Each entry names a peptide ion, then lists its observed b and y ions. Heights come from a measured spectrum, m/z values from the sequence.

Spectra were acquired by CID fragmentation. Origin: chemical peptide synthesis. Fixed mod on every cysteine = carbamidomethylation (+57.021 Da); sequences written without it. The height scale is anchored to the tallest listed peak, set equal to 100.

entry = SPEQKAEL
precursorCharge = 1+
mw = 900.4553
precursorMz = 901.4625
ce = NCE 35
mz;Height [%];Annotation
314.135;3;b(3)
332.182;1;y(3)
442.193;20;b(4)
460.277;12;y(4)
570.288;51;b(5)
588.335;21;y(5)
641.325;57;b(6)
717.378;10;y(6)
770.368;100;b(7)
814.430;3;y(7)

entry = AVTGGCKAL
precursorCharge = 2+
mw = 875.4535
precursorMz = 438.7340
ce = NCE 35
mz;Height [%];Annotation
132.102;10;y(1)
171.113;23;b(2)
203.139;14;y(2)
246.136;1;y(4)^2
272.160;12;b(3)
274.647;1;y(5)^2
303.157;1;y(6)^2
329.182;3;b(4)
331.234;3;y(3)
337.668;11;b(7)^2
353.681;93;y(7)^2
373.187;50;b(8)^2
386.203;2;b(5)
403.215;5;y(8)^2
491.265;3;y(4)
546.234;3;b(6)
548.286;14;y(5)
605.308;30;y(6)
674.329;31;b(7)
706.355;100;y(7)
745.366;64;b(8)
805.424;1;y(8)

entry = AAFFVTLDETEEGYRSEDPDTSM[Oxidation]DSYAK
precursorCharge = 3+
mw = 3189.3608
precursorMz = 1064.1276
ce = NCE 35
mz;Height [%];Annotation
381.213;1;y(3)
409.173;3;y(7)^2
437.218;4;b(4)
468.245;3;y(4)
517.211;1;y(9)^2
536.287;6;b(5)
565.737;9;y(10)^2
583.272;2;y(5)
623.251;4;y(11)^2
637.334;4;b(6)
687.772;2;y(12)^2
730.308;3;y(6)
731.288;4;y(13)^2
750.419;5;b(7)
809.339;21;y(14)^2
817.340;6;y(7)
865.407;13;b(15)^2
865.445;13;b(8)
890.870;7;y(15)^2
908.923;2;b(16)^2
918.387;7;y(8)
919.381;24;y(16)^2
973.444;8;b(17)^2
983.902;14;y(17)^2
994.488;4;b(9)
1030.958;18;b(18)^2
1033.414;7;y(9)
1048.423;12;y(18)^2
1079.484;1;b(19)^2
1095.536;3;b(10)
1098.947;11;y(19)^2
1130.467;31;y(10)
1163.469;18;y(20)^2
1187.521;6;b(21)^2
1220.982;74;y(21)^2
1224.578;4;b(11)
1231.037;1;b(22)^2
1245.494;15;y(11)
1277.524;37;y(22)^2
1304.555;4;b(23)^2
1328.048;100;y(23)^2
1353.621;6;b(12)
1362.069;2;b(24)^2
1374.537;3;y(12)
1377.582;47;y(24)^2
1405.585;2;b(25)^2
1410.642;5;b(13)
1451.116;6;y(25)^2
1461.569;6;y(13)
1487.116;4;b(26)^2
1522.635;4;b(27)^2
1524.651;5;y(26)^2
1560.169;1;y(27)^2
1573.706;7;b(14)
1617.670;1;y(14)
1729.807;2;b(15)
1816.839;1;b(16)
1837.755;1;y(16)
1945.881;1;b(17)